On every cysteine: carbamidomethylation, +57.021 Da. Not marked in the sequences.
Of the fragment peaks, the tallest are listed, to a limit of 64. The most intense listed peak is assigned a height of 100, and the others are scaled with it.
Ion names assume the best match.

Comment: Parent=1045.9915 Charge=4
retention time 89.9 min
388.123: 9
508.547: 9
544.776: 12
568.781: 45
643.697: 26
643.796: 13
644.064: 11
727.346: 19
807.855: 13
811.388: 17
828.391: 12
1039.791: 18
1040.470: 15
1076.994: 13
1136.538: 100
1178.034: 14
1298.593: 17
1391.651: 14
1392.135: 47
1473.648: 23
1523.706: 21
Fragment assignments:
m/z 811.39: y7
m/z 1136.54: y10
m/z 568.78: y10^2
m/z 727.35: b7
m/z 828.39: b8
m/z 1076.99: b20^2
m/z 1178.03: b22^2
m/z 1392.14: b26^2
m/z 1473.65: b27^2
Proposed peptide: SQGHGFITPEN[Deamidated]GSEDIFVHVSDIEGEYVPVEGDEVTYK
Est. probability: 0.45
Observed mass: 4179.937 Da

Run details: Derived from Mus musculus. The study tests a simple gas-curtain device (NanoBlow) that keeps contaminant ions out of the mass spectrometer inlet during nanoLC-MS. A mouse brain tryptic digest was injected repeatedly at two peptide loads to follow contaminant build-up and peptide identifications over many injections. The sample: material: brain tryptic digest; dose: 100 ng peptide injected. Cleaved with trypsin. Spectra were acquired by HCD fragmentation; the instrument was Q Exactive.